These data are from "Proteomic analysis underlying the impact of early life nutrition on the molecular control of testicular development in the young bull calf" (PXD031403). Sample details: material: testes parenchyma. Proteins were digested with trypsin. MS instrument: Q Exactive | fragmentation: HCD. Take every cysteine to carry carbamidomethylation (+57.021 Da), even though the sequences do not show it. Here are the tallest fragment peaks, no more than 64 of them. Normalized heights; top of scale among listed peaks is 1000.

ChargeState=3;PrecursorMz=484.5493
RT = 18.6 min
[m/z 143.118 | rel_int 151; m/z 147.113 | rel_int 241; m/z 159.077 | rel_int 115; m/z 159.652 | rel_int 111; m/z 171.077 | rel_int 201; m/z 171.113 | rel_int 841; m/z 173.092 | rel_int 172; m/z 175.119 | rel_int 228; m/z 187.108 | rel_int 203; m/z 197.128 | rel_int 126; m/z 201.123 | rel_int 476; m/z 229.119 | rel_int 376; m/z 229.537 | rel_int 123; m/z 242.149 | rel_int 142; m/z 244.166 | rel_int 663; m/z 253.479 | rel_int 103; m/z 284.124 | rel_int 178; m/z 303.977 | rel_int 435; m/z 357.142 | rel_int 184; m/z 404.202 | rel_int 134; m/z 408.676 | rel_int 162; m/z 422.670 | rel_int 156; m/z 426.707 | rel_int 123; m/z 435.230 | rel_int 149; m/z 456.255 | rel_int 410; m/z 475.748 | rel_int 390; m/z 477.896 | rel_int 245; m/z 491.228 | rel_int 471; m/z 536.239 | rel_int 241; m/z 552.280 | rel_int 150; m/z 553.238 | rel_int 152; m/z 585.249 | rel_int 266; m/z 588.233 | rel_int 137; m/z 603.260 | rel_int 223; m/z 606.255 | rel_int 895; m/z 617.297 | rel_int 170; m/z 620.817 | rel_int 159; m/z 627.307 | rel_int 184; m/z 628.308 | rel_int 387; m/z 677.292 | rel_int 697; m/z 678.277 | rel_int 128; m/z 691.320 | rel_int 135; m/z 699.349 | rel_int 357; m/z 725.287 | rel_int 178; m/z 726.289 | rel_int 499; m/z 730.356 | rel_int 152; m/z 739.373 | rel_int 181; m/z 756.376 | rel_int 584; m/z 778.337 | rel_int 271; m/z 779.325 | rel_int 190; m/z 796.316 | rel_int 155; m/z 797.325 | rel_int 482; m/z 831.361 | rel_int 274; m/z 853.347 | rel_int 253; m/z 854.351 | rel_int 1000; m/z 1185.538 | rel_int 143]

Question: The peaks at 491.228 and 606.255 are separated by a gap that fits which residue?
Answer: It works out to 115.027, which fits aspartate (D) (residue mass 115.027).

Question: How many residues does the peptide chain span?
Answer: 14 residues in total.

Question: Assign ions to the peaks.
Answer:
y1: 147.11
a2: 201.12
b2: 229.12
y2: 244.17
y4: 491.23
b6-H2O: 585.25
b6: 603.26
y5: 606.26
y6: 677.29
y7: 778.34
y8-H2O: 831.36

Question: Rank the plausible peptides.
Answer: VETGSEATADSCPK
ID confidence: very strong

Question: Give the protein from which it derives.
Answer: Haptoglobin (HP, Q2TBU0), residues 19 to 32 (not unique: other genes encoding it, 1).